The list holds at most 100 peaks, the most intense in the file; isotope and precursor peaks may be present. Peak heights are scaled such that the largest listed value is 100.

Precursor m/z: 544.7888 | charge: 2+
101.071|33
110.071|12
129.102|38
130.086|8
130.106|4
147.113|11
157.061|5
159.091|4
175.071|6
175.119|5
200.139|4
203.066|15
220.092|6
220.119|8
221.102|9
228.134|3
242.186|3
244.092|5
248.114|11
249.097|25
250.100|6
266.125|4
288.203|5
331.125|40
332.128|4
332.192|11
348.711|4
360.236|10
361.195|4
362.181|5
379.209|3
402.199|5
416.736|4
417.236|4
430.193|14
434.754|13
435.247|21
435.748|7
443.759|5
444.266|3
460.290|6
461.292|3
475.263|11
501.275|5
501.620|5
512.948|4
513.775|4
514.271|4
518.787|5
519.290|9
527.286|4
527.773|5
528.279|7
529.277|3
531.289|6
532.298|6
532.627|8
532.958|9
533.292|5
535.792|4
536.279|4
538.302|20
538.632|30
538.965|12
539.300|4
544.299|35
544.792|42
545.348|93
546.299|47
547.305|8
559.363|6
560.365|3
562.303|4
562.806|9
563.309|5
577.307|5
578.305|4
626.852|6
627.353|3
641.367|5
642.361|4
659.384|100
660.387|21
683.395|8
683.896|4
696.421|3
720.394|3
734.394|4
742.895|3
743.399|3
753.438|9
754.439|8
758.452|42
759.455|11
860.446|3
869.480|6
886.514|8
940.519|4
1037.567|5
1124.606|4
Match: SDQVLADRGK
Reliability: 99%
Formula: C44H77N15O17
Precursor error: +0.8 ppm
Source protein: Small ribosomal subunit protein uS5 (rpsE, B2UQM7)
Protein positions: 146-155
Organism: Akkermansia muciniphila
Neutral mass: 1087.563 Da
Cleavage: one end was not made by the enzyme
Fragment annotation: 101.071 is imm(Q), 129.102 is y1-H2O, 130.086 is y1-NH3, 130.106 is y1-H2O iso1, 147.113 is y1, 175.071 is a2, 200.139 is int. QV-CO, 203.066 is b2, 228.134 is int. QV, 244.092 is int. DQ, 331.125 is b3, 332.128 is b3 iso1, 360.236 is y3, 402.199 is a4, 430.193 is b4, 434.754 is y8-H2O++, 435.247 is y8-NH3++, 435.748 is y8-NH3++ iso1, 443.759 is y8++, 475.263 is y4, 501.275 is y9++, 536.279 is precursor-NH3++, 544.792 is precursor++, 641.367 is y6-H2O, 642.361 is y6-NH3, 659.384 is y6, 660.387 is y6 iso1, 758.452 is y7, 759.455 is y7 iso1, 869.480 is y8-NH3, 886.514 is y8

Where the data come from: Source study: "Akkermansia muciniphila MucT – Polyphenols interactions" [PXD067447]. Sample organism: Akkermansia muciniphila ATCC BAA-835. Sample details: strain: MucT (ATCC BAA-835); material: cells; medium: basal medium; treatment: vehicle control; time: 21 h. The protease used was trypsin. For these measurements the instrument was Orbitrap Exploris 480 and fragmentation was done by HCD.